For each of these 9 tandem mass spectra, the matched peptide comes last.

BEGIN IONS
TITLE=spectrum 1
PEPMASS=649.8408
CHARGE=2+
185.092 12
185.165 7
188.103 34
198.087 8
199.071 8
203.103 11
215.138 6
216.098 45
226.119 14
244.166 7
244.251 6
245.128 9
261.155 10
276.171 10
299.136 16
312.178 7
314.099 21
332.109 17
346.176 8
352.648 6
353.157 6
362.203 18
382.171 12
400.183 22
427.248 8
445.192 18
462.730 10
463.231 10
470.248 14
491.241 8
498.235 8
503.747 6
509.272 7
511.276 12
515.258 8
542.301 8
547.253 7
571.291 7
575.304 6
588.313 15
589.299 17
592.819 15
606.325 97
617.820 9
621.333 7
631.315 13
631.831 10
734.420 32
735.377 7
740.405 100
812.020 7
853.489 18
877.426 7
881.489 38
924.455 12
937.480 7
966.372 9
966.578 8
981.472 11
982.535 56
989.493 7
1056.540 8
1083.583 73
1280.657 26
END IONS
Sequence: NTTTFKPFTNK
Reliability: very high
PTMs: none
Elemental formula: C59H91N15O18
Intensity explained: 54%
Bonds covered: 9 of 10
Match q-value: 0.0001
Observed mass: 1297.667 Da
Ion assignments:
185.092 internal TT-H2O
188.103 a2
198.087 b2-H2O
199.071 b2-NH3
203.103 internal TT
216.098 b2
245.128 internal PF
261.155 y2
276.171 internal FK
299.136 b3-H2O
346.176 internal PFT
362.203 y3
400.183 b4-H2O
509.272 y4
547.253 b5-H2O
588.313 y5-H2O
589.299 y5-NH3
592.819 y10++
606.325 y5
734.420 y6
881.489 y7
937.480 b8
982.535 y8
1083.583 y9

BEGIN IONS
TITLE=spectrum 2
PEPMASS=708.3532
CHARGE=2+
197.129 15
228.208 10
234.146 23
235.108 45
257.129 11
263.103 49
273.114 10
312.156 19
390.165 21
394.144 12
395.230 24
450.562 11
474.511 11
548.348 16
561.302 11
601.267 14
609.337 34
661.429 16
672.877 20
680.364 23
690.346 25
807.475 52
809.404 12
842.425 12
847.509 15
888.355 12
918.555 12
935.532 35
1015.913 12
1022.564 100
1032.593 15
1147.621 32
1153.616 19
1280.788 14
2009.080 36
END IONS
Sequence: DFMSQVVSFISR
Reliability: high
PTMs: none
Elemental formula: C63H98N16O19S
Intensity explained: 43%
Bonds covered: 5 of 11
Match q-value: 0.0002
Observed mass: 1414.692 Da
Ion assignments:
235.108 a2
263.103 b2
394.144 b3
609.337 y5
807.475 y7
935.532 y8
1022.564 y9
1153.616 y10

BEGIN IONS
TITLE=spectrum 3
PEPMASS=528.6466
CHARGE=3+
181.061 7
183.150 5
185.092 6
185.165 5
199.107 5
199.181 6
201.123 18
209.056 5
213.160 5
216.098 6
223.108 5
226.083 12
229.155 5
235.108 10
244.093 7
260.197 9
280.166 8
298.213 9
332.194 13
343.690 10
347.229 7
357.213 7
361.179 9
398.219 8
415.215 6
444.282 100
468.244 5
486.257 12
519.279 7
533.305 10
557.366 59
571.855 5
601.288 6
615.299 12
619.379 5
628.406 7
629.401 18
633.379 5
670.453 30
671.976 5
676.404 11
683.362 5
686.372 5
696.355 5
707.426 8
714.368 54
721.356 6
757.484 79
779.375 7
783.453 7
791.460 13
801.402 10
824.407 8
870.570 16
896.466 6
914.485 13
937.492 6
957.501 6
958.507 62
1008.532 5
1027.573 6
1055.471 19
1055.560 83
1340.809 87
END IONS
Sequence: LDKEEVLSLLPSLK
Reliability: very high
PTMs: none
Elemental formula: C72H126N16O23
Intensity explained: 46%
Bonds covered: 10 of 13
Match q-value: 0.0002
Observed mass: 1582.918 Da
Ion assignments:
185.092 internal PS
185.165 internal VL-CO
201.123 a2
213.160 internal VL
260.197 y2
347.229 y3
357.213 b3
444.282 y4
468.244 b4-H2O
486.257 b4
557.366 y5
615.299 b5
670.453 y6
686.372 a6
696.355 b6-H2O
714.368 b6
757.484 y7
870.570 y8
896.466 b8-H2O
914.485 b8
1027.573 b9

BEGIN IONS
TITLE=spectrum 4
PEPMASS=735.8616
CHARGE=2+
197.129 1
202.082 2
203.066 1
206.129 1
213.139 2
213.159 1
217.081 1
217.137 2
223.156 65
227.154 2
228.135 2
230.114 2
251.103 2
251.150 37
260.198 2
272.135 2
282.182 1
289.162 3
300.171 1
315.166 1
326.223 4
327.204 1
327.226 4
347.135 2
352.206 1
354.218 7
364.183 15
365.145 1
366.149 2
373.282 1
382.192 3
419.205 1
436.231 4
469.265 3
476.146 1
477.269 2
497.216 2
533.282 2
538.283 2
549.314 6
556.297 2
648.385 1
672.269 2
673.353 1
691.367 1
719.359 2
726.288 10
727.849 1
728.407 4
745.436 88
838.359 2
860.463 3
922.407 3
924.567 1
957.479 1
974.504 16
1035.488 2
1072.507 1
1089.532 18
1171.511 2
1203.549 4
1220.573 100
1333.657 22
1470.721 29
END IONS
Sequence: HIMDNDPVLFNR
Reliability: very high
PTMs: none
Elemental formula: C64H99N19O19S
Intensity explained: 86%
Bonds covered: 10 of 11
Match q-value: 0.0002
Observed mass: 1469.709 Da
Ion assignments:
197.129 internal PV
213.159 internal VL
223.156 a2
251.150 b2
272.135 y2-NH3
289.162 y2
364.183 b3-H2O
382.192 b3
419.205 y3-NH3
436.231 y3
476.146 internal MDND
497.216 b4
549.314 y4
648.385 y5
726.288 b6
728.407 y6-NH3
745.436 y6
860.463 y7
922.407 b8
957.479 y8-NH3
974.504 y8
1035.488 b9
1072.507 y9-NH3
1089.532 y9
1203.549 y10-NH3
1220.573 y10
1333.657 y11
1470.721 p

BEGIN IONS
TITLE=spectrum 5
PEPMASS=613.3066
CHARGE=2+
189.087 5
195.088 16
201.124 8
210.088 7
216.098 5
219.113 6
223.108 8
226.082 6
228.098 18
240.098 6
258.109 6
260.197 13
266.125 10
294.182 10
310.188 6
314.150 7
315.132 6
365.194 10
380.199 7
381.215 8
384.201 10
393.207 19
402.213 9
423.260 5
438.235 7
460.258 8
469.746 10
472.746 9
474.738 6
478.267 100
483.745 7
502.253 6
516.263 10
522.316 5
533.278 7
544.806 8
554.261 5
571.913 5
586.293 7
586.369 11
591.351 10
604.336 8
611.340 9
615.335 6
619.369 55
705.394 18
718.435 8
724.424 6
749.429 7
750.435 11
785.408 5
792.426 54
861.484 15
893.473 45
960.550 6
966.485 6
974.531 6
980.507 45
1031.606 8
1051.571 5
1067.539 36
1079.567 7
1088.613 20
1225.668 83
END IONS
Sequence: ASSSTSNLPSFK
Reliability: very high
PTMs: none
Elemental formula: C52H84N14O20
Intensity explained: 41%
Bonds covered: 9 of 11
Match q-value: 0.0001
Observed mass: 1224.599 Da
Ion assignments:
189.087 internal ST
228.098 b3-H2O
294.182 y2
315.132 b4-H2O
381.215 y3
438.235 y8-H2O++
460.258 y4-H2O
478.267 y4
591.351 y5
705.394 y6
792.426 y7
893.473 y8
980.507 y9
1067.539 y10

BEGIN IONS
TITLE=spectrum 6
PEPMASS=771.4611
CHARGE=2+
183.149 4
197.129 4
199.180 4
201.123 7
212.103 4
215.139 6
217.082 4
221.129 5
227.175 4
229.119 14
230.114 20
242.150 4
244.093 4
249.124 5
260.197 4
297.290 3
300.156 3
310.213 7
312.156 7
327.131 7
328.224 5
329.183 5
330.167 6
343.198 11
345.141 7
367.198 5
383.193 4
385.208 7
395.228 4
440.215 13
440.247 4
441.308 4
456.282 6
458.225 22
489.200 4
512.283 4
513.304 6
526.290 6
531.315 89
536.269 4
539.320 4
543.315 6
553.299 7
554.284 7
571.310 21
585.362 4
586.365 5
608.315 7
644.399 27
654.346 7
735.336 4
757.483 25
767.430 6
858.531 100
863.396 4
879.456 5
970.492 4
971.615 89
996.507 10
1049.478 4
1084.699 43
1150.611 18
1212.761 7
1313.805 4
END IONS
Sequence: LDTQLITLLPSSLK
Reliability: very high
PTMs: none
Elemental formula: C70H124N16O22
Intensity explained: 81%
Bonds covered: 9 of 13
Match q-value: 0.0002
Observed mass: 1540.908 Da
Ion assignments:
197.129 internal IT-H2O
199.180 internal LI-CO
201.123 a2
212.103 internal TQ-H2O
215.139 internal IT
217.082 internal DT
227.175 internal LI
229.119 b2
230.114 internal TQ
242.150 internal QL
260.197 y2
310.213 internal LIT-H2O
312.156 b3-H2O
327.131 internal DTQ-H2O
328.224 internal LIT
330.167 b3
343.198 internal TQL
345.141 internal DTQ
385.208 internal LPSS
440.215 b4-H2O
441.308 internal LITL
456.282 internal TQLI
458.225 b4
513.304 y5-H2O
531.315 y5
543.315 a5
553.299 b5-H2O
554.284 b5-NH3
571.310 b5
644.399 y6
757.483 y7
767.430 b7-H2O
858.531 y8
971.615 y9
1084.699 y10
1212.761 y11
1313.805 y12

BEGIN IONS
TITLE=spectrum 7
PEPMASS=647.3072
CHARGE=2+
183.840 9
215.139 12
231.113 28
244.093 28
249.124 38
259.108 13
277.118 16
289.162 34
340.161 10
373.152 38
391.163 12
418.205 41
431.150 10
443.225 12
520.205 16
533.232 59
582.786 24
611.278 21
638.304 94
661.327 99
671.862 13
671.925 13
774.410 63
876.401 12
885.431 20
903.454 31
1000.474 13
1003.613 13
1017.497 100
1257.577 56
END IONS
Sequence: EFNEIKDENR
Reliability: very high
PTMs: none
Elemental formula: C54H84N16O21
Intensity explained: 77%
Bonds covered: 8 of 9
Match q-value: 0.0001
Observed mass: 1292.600 Da
Ion assignments:
244.093 internal NE
249.124 a2
259.108 b2-H2O
277.118 b2
289.162 y2
373.152 b3-H2O
391.163 b3
418.205 y3
443.225 y7-H2O++
520.205 b4
533.232 y4
582.786 y9++
638.304 p-H2O++
661.327 y5
774.410 y6
903.454 y7
1000.474 y8-NH3
1017.497 y8

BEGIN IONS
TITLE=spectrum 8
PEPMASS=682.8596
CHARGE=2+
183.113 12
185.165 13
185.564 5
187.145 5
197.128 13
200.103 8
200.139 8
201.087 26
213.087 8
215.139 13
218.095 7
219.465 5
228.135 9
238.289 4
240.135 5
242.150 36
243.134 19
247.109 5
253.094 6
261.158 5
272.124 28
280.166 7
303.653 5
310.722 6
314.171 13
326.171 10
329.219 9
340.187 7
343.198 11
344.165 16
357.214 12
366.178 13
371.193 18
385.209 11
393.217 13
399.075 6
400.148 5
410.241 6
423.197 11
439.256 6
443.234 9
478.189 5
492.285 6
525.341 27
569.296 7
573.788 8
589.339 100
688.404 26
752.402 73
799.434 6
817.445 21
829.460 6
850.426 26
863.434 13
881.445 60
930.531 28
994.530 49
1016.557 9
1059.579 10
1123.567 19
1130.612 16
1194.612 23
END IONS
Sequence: VAAELEYPVM(+15.99)VK
Reliability: very high
PTMs: oxidation on M10
Elemental formula: C62H101N13O19S
Intensity explained: 73%
Bonds covered: 8 of 11
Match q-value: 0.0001
Observed mass: 1363.705 Da
Ion assignments:
197.128 internal PV
201.087 internal AE
215.139 internal EL-CO
242.150 b3
243.134 internal EL
247.109 internal VM(+15.99)
272.124 internal AAE
314.171 internal AEL
329.219 y3-CH4SO
343.198 a4
344.165 internal PVM(+15.99)
371.193 b4
385.209 internal AAEL
393.217 y3
443.234 internal PVM(+15.99)V
492.285 y4
525.341 y5-CH4SO
589.339 y5
688.404 y6-CH4SO
752.402 y6
817.445 y7-CH4SO
863.434 y7-H2O
881.445 y7
930.531 y8-CH4SO
994.530 y8
1059.579 y9-CH4SO
1123.567 y9
1130.612 y10-CH4SO
1194.612 y10

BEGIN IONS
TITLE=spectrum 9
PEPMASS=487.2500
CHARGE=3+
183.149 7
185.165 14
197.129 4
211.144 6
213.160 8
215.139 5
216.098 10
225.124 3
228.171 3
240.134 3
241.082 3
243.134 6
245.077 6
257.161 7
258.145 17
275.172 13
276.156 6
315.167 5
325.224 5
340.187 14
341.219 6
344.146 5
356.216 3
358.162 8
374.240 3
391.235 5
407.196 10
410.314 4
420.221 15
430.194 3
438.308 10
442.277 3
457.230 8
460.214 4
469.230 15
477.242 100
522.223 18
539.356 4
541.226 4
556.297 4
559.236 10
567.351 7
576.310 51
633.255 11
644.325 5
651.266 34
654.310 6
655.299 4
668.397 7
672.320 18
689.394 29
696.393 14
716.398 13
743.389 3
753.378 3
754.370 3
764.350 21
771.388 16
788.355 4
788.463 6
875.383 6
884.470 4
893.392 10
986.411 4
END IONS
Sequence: KVPLEELEDMEK
Reliability: very high
PTMs: none
Elemental formula: C63H106N14O23S
Intensity explained: 36%
Bonds covered: 9 of 11
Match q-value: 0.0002
Observed mass: 1458.728 Da
Ion assignments:
211.144 b2-NH3
228.171 b2
258.145 y2-H2O
275.172 b5-H2O++
276.156 y2
325.224 b3
340.187 b6-NH3++
358.162 internal LED
407.196 y3
410.314 a4
438.308 b4
469.230 internal PLEE
522.223 y4
539.356 a5
567.351 b5
633.255 y5-H2O
651.266 y5
668.397 a6
696.393 b6
764.350 y6
875.383 y7-H2O
893.392 y7

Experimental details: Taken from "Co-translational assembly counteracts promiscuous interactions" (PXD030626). This sample is of Saccharomyces cerevisiae origin. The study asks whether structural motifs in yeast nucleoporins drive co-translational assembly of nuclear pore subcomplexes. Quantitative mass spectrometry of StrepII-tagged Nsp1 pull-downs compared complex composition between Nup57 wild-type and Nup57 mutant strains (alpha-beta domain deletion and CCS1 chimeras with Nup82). The protease here was trypsin. The mass spectrometer used for acquisition was Orbitrap Fusion Lumos. Processing: isotope clusters collapsed and converted to charge 1; other peaks left as measured.